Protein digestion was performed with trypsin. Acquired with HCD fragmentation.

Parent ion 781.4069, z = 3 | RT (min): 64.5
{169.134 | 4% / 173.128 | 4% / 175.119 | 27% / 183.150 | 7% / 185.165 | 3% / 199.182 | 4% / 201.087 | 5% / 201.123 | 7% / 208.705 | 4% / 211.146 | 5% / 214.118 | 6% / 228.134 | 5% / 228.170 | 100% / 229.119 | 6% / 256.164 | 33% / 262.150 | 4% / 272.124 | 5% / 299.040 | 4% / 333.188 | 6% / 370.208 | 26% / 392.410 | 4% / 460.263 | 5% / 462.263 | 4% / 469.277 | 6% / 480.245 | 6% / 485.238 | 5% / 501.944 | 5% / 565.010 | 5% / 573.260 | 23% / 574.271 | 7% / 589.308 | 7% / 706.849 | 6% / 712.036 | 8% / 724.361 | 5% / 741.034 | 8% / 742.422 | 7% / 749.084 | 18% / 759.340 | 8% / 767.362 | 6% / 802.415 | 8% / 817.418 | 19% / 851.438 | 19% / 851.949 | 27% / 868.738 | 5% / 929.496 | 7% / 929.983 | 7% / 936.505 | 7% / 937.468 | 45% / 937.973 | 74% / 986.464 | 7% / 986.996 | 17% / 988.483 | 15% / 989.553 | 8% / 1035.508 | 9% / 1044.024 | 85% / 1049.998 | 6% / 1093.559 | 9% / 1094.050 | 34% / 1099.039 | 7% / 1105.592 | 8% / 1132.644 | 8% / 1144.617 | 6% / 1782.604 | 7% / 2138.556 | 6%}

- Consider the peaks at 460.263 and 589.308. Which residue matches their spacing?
  That is a gap of 129.045, so it matches glutamate (E) (residue mass 129.043).

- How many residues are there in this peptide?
  Number of residues: 20.

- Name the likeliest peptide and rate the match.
  [Carbamidomethyl]-VVNVGDVVEVMVLDIDEERR (strong)

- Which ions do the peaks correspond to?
  175.119 → y1
460.263 → y3
589.308 → y4
817.418 → y6
851.438 → y14++
937.468 → y16++
986.996 → y17++
1044.024 → y18++
1093.559 → y19++
256.164 → b2
370.208 → b3
469.277 → b4
1035.508 → y18-NH3++
228.170 → a2
201.123 → internal VE-CO
214.118 → internal VN
229.119 → internal VE
272.124 → internal VGD
937.973 → y16++ 13C

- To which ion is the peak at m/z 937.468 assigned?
  Assignment for m/z 937.468: y16++, i.e. the last 16 residues (GDVVEVMVLDIDEERR), charge 2+.

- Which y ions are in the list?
  y1, y3, y4, y6, y14, y16, y17, y18 and y19.

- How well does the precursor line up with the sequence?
  By calculation the m/z is 781.4055, which means an error of +1.8 ppm.

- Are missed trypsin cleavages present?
  After R19; 1 in total.